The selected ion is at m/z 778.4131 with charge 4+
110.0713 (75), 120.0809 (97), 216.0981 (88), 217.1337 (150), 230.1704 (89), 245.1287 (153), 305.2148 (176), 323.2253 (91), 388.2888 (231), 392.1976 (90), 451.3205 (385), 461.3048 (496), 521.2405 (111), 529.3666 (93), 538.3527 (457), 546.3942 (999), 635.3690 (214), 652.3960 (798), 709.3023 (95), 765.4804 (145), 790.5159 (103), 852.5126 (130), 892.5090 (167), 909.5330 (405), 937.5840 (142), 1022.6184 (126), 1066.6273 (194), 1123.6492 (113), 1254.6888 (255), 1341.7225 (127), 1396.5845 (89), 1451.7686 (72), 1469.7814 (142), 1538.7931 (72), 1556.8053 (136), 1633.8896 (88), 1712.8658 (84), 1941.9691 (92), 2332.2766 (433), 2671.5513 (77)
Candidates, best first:
- LK[+304.2071]PFFEGMSQSSSQTEIGSLNSK[+304.2071] [high, 99%]
Mods: a TMTpro tag on K2 and a TMTpro tag on K23
Precursor mass error: -0.6 ppm
Explained intensity: 79%
Cleavages seen: 16 of 22
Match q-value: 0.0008
Protein match: Phosphofurin acidic cluster sorting protein 1 (Pacs1, O88588)
Order not fixed by the main ion series: L1-K2, P3-F4, S12-E16
Fragment annotation:
120.08  imm F
216.10  SQ internal
217.13  PF-CO internal
245.13  PF internal
305.21  intact tag
392.20  PFF internal
451.32  y1
521.24  PFFE internal
529.37  b2-NH3
538.35  y2
546.39  b2
635.37  y3-NH3
652.40  y3
709.30  PFFEGM internal
765.48  y4
790.52  b4
852.51  y5
892.51  y6-NH3
909.53  y6
937.58  b5
1022.62  y7
1066.63  b6
1123.65  b7
1254.69  b8
1341.72  b9
1451.77  b10-H2O
1469.78  b10
1538.79  b11-H2O
1556.81  b11
1712.87  b13-H2O
1941.97  b15-H2O

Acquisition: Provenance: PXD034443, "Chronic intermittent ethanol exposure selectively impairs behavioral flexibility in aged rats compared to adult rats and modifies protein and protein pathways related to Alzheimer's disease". Source species: Rattus norvegicus. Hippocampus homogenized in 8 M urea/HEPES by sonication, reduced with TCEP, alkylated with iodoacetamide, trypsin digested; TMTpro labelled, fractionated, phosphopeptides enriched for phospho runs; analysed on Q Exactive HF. Sample details: material: hippocampus; time: young adult (8 weeks old at start); tmt mix: ethanol gavage and water gavage rats; fraction: 10. Protease used: trypsin. These spectra were measured on Q Exactive HF.